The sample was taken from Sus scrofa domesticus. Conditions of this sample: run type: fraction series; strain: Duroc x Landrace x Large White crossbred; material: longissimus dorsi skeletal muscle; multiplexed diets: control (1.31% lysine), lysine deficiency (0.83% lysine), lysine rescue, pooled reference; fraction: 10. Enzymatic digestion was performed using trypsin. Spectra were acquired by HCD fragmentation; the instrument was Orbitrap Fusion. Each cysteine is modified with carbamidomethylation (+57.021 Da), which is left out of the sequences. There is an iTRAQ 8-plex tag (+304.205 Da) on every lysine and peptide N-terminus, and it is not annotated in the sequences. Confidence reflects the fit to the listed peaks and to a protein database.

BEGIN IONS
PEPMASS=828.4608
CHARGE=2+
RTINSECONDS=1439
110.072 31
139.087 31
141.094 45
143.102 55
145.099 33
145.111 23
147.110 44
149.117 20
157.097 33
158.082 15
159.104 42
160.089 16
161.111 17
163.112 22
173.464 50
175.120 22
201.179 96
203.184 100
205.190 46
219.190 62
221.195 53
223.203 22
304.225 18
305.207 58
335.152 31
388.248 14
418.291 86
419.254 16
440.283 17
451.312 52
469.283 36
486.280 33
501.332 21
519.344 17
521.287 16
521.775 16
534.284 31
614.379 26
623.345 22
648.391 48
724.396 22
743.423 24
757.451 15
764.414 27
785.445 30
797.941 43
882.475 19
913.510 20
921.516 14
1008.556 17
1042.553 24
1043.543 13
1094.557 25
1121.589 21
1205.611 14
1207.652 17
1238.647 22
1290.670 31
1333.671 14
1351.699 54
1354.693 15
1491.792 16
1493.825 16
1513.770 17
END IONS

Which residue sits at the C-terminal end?
K = lysine.

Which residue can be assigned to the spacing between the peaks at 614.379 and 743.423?
Here the gap is 129.044, a match for glutamate (E) with its residue mass of 129.043.

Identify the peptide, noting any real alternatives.
LTEHQEYK
Conf.: 0.99

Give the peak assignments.
imm(H) (110.072), b1 (418.291), y1 (451.312), b2-H2O (501.332), b2 (519.344), b6++ (521.775), y2 (614.379), b3 (648.391), y3 (743.423), a4 (757.451), b4 (785.445), b5 (913.510), y5 (1008.556), b6 (1042.553), b7 (1205.611), y7 (1238.647)